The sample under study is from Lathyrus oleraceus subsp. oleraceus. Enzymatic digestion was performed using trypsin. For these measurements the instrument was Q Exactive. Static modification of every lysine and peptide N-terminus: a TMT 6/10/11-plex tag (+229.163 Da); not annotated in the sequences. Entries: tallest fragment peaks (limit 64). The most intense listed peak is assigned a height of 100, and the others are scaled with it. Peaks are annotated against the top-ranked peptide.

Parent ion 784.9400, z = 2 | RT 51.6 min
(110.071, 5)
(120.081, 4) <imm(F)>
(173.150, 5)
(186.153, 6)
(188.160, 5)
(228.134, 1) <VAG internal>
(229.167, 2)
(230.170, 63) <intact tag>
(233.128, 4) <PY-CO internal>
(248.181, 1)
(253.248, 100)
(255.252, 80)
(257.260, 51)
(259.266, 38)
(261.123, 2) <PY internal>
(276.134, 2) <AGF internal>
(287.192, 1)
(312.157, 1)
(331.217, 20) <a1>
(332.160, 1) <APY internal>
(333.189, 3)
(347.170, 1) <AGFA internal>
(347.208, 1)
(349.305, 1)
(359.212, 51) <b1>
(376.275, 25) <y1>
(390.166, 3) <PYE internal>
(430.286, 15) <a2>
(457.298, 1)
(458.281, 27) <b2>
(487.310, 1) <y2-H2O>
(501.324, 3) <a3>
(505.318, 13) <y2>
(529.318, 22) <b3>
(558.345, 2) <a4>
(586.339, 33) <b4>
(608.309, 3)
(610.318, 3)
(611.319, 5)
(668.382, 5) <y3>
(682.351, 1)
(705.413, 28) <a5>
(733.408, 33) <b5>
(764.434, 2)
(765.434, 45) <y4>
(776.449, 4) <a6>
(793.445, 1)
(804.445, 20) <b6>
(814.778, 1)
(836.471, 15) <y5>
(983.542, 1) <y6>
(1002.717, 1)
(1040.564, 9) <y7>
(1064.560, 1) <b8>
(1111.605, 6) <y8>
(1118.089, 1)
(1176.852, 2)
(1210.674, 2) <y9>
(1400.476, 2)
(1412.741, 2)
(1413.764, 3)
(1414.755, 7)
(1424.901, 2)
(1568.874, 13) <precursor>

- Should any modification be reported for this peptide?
  Nope.

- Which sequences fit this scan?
  EVAGFAPYEK
Reliability: 99%

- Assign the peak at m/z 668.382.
  The ion y3 gives the peak at m/z 668.382; it corresponds to the last 3 residues (YEK), charge 1+.

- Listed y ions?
  y1, y2, y3, y4, y5, y6, y7, y8 and y9.

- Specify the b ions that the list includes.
  b1, b2, b3, b4, b5, b6 and b8.

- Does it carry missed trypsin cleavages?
  No.